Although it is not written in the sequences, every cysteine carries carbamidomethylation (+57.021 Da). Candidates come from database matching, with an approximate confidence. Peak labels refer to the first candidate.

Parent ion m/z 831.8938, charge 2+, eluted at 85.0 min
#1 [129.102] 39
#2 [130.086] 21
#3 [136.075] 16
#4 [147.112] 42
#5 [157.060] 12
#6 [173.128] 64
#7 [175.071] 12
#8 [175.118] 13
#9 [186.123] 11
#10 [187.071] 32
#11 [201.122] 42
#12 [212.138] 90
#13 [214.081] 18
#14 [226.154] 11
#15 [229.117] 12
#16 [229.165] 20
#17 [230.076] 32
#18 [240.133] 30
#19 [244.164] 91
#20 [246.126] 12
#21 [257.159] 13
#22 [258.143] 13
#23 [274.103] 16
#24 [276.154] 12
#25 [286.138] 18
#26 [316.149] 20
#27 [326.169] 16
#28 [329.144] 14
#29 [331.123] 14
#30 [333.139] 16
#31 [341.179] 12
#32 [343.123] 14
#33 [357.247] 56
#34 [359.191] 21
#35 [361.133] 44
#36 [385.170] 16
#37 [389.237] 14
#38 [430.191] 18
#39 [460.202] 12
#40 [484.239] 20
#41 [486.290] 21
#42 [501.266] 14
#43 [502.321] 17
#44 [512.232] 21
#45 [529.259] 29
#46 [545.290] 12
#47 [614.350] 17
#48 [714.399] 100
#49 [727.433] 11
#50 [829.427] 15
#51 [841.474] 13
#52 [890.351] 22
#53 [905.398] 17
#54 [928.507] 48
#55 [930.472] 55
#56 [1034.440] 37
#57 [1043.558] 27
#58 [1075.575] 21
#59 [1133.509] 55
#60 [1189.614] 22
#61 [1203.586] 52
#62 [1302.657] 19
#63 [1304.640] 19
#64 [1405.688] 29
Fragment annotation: 147.112 y1, 276.154 y2, 389.237 y3, 502.321 y4, 714.399 y6, 829.427 y7, 930.472 y8, 1043.558 y9, 1203.586 y10, 1302.657 y11, 175.071 b2, 361.133 b4, 460.202 b5, 129.102 y1-H2O, 130.086 y1-NH3, 258.143 y2-H2O, 157.060 b2-H2O, 214.081 b3-H2O, 343.123 b4-H2O, 333.139 a4, 274.103 int(SGE), 286.138 int(GEV), 326.169 int(PDL)
Interpretation: SSGEVCITDPDLIEK
Reliability: highly likely, 90%
Modified residues: only the fixed ones | Molecular formula: C69H115N17O28S | Error: -5.3 ppm | Matched intensity: 36% | Cleavages seen: 11 of 14 | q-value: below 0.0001 | From protein: Ubiquitin-like modifier-activating enzyme 6 (UBA6, A0A671UDF8) | Taxon: Sparus aurata | Neutral mass: 1661.773 Da | Residues whose order the peaks leave open: G3-E4, P10-D11

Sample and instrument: Sampled organism(s): Sparus aurata. Sample details: material: skin mucus; treatment: hypoxia. Protease for the digest: trypsin. Instrument for these spectra: Q Exactive.